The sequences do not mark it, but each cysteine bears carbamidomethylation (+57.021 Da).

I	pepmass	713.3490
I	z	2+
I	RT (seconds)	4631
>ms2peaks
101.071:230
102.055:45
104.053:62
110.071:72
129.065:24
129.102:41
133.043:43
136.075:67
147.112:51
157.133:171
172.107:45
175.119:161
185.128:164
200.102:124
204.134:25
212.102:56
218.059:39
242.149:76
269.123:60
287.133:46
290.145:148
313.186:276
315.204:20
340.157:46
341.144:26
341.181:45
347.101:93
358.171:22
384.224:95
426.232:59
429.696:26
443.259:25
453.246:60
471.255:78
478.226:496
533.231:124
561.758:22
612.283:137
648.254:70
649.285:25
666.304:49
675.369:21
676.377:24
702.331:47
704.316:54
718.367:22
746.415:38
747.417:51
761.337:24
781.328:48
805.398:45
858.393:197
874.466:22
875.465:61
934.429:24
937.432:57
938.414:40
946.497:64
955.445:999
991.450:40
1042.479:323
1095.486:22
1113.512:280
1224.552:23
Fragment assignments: 101.071 is imm Q | 157.133 is a2 | 172.107 is int QA-CO | 175.119 is y1 | 185.128 is b2 | 200.102 is int QA | 242.149 is int LQ | 269.123 is int QAS-H2O | 287.133 is int QAS | 290.145 is y2 | 313.186 is b3 | 384.224 is b4 | 429.696 is y7^2+ | 443.259 is a5 | 453.246 is b5-H2O | 471.255 is b5 | 478.226 is y8^2+ | 533.231 is y4 | 612.283 is y11-H2O^2+ | 648.254 is y5 | 666.304 is int PPLDQD | 761.337 is y6 | 858.393 is y7 | 875.465 is b9-H2O | 937.432 is y8-H2O | 938.414 is y8-NH3 | 955.445 is y8 | 1042.479 is y9 | 1113.512 is y10 | 1224.552 is y11-NH3
Best match: ALQASPPLDQDDR
Match probability: 99%
Modifications: none; Formula: C59H96N18O23; Mass error: -4.3 ppm; Explained intensity: 77%; Backbone bonds with an ion: 10 of 12; Neutral mass: 1424.683 Da; Stretches of unproven order: A1-L2, Q10-D11

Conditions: Material from Homo sapiens was analysed. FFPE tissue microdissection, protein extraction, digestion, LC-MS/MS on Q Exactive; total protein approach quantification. Recorded for this sample: material: colorectal tissue, microdissected cells (FFPE); clinical group: cancer. How were the ions fragmented? By HCD.